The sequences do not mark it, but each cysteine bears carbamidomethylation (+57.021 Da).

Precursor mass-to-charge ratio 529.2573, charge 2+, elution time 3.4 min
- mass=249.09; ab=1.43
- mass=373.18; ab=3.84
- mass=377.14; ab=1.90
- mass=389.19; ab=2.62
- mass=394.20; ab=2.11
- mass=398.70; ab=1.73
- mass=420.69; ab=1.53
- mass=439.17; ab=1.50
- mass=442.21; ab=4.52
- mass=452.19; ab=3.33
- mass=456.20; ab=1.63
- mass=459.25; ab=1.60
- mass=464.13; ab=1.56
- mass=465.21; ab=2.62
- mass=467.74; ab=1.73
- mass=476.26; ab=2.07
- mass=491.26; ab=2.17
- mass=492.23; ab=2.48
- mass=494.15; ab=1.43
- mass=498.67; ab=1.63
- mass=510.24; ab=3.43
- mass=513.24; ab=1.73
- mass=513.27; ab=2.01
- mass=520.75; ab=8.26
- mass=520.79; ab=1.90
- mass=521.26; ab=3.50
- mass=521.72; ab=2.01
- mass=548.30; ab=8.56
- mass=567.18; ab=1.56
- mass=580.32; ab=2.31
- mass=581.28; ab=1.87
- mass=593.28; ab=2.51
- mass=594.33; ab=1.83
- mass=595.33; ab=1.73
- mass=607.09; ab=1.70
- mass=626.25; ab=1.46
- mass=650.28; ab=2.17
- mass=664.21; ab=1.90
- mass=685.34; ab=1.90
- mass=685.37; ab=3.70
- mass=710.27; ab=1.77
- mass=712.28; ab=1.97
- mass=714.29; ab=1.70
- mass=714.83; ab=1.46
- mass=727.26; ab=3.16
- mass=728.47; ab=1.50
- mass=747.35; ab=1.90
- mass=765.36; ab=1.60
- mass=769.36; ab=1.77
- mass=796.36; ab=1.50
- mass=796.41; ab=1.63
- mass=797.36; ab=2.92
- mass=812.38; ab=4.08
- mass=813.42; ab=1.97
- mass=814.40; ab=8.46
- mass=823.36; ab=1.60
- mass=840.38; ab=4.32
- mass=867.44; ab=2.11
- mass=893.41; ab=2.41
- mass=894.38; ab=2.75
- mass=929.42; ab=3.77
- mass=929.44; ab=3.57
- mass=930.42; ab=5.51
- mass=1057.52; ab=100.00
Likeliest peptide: KDEHGCLAK
Conf.: 99%
Mods: only the fixed ones | Calculated monoisotopic mass: 1056.5022 Da | Mass error: -2.1 ppm | Matched intensity: 63% | Backbone bonds with an ion: 7 of 8 | Precursor neutral mass: 1056.500 Da | Order taken from the database: C6-L7
Peak identities:
- mass=249.09; ab=1.43; id=?
- mass=373.18; ab=3.84; id=b3
- mass=377.14; ab=1.90; id=?
- mass=389.19; ab=2.62; id=?
- mass=394.20; ab=2.11; id=?
- mass=398.70; ab=1.73; id=y7-H2O++
- mass=420.69; ab=1.53; id=b7++
- mass=439.17; ab=1.50; id=?
- mass=442.21; ab=4.52; id=?
- mass=452.19; ab=3.33; id=?
- mass=456.20; ab=1.63; id=b8++
- mass=459.25; ab=1.60; id=?
- mass=464.13; ab=1.56; id=?
- mass=465.21; ab=2.62; id=y8++
- mass=467.74; ab=1.73; id=?
- mass=476.26; ab=2.07; id=?
- mass=491.26; ab=2.17; id=y4
- mass=492.23; ab=2.48; id=?
- mass=494.15; ab=1.43; id=?
- mass=498.67; ab=1.63; id=?
- mass=510.24; ab=3.43; id=b4
- mass=513.24; ab=1.73; id=?
- mass=513.27; ab=2.01; id=?
- mass=520.75; ab=8.26; id=p-NH3++
- mass=520.79; ab=1.90; id=?
- mass=521.26; ab=3.50; id=?
- mass=521.72; ab=2.01; id=?
- mass=548.30; ab=8.56; id=y5
- mass=567.18; ab=1.56; id=?
- mass=580.32; ab=2.31; id=?
- mass=581.28; ab=1.87; id=?
- mass=593.28; ab=2.51; id=?
- mass=594.33; ab=1.83; id=?
- mass=595.33; ab=1.73; id=?
- mass=607.09; ab=1.70; id=?
- mass=626.25; ab=1.46; id=?
- mass=650.28; ab=2.17; id=?
- mass=664.21; ab=1.90; id=?
- mass=685.34; ab=1.90; id=y6
- mass=685.37; ab=3.70; id=?
- mass=710.27; ab=1.77; id=b6-NH3
- mass=712.28; ab=1.97; id=?
- mass=714.29; ab=1.70; id=?
- mass=714.83; ab=1.46; id=?
- mass=727.26; ab=3.16; id=?
- mass=728.47; ab=1.50; id=?
- mass=747.35; ab=1.90; id=?
- mass=765.36; ab=1.60; id=?
- mass=769.36; ab=1.77; id=?
- mass=796.36; ab=1.50; id=?
- mass=796.41; ab=1.63; id=?
- mass=797.36; ab=2.92; id=y7-NH3
- mass=812.38; ab=4.08; id=a7
- mass=813.42; ab=1.97; id=?
- mass=814.40; ab=8.46; id=y7
- mass=823.36; ab=1.60; id=?
- mass=840.38; ab=4.32; id=b7
- mass=867.44; ab=2.11; id=?
- mass=893.41; ab=2.41; id=b8-H2O
- mass=894.38; ab=2.75; id=b8-NH3
- mass=929.42; ab=3.77; id=y8
- mass=929.44; ab=3.57; id=?
- mass=930.42; ab=5.51; id=?
- mass=1057.52; ab=100.00; id=p

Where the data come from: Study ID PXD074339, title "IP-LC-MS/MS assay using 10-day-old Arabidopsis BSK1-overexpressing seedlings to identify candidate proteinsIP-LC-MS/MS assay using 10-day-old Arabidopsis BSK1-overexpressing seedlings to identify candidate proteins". The biological material was derived from Arabidopsis thaliana. The sample: material: seedlings; time: 10 days; extract: anti-GFP immunoprecipitation. The proteins had been digested by trypsin. Instrument and fragmentation method: timsTOF Pro, CID.